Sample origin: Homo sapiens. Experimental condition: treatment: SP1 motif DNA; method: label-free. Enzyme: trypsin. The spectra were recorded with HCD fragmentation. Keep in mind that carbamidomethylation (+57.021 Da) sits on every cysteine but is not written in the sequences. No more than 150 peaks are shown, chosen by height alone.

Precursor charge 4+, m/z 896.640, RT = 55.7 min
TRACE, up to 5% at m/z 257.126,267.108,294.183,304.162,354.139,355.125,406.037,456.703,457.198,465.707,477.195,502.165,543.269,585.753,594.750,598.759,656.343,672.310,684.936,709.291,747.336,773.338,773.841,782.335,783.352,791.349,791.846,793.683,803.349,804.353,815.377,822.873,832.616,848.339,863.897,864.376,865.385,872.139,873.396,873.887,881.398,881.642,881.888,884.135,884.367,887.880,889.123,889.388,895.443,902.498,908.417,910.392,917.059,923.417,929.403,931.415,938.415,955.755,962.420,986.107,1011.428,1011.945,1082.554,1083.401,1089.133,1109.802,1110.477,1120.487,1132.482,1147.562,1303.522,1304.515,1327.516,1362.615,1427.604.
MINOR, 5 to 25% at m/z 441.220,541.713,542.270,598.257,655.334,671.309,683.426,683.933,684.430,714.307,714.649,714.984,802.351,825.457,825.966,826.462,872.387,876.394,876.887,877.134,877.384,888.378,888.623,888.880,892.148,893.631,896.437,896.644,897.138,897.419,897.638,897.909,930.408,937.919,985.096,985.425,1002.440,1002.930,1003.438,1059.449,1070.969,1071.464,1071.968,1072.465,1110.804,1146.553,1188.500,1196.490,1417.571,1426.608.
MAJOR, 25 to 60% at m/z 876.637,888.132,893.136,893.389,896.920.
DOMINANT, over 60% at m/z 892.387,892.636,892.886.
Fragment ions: y2 +ER (304.162), y3 +H (441.220), y4 +T (542.270), y5 +E (671.309), y6 +M (802.351), y7 +Q (930.408), y7++ (465.707), y8 +E (1059.449), y9 +E (1188.500), y9++ (594.750), y10 +D (1303.522), y11 +N (1417.571), y11++ (709.291), y12++ +K (773.338), y13++ +V (822.873), y15++ +ET (937.919), y16++ +E (1002.440), y17++ +H (1070.969), y17+++ (714.307), y18++ +V (1120.487), y18+++ (747.336), y23+++ (955.755), y27+++ (1109.802), y27++++ (832.616), b2 +QQ (257.126), y7-H2O++ (456.703), y7-NH3++ (457.198), y9-H2O++ (585.753), y14-H2O++ (864.376), y15-NH3++ (929.403), b3-H2O (354.139), b3-NH3 (355.125), b4-NH3 (502.165), b8-H2O++ (477.195), b9-NH3 (1083.401), b9-H2O++ (541.713), b10-NH3 (1196.490), b10-H2O++ (598.257), b11-NH3 (1327.516), b12-NH3 (1426.608), b13-NH3++ (782.335), b17-NH3++ (1011.428), b19-NH3++ (1132.482), parent-H2O++++ (892.148), parent-NH3++++ (892.387), parent++++ (896.644), internal-HE (267.108), y4 13C (543.269), b10-H2O++ 13C (598.759), y5 13C (672.310), y12++ 13C (773.841), y6 13C (803.349), y6 13C2 (804.353), parent-NH3++++ 13C (892.636), parent-NH3++++ 13C2 (892.886), parent-NH3++++ 13C3 (893.136), y7 13C (931.415), y15++ 13C (938.415), y17++ 13C (1071.464), y17++ 13C2 (1071.968), y17++ 13C3 (1072.465), y10 13C (1304.515), b12-NH3 13C (1427.604)
Shortlist:
1. QQDM(ox)ISHDELMVHEETVKNDEEQMETHER | firm, 98%
Formula: C144H227N43O58S3 | Explained intensity: 53% | Protein: Zinc finger protein 148 (ZNF148, Q9UQR1) | Protein positions: 71-99 | Protein's organism: Homo sapiens | Order taken from the database: D3-S6, H7-M11, E15-T16, E28-R29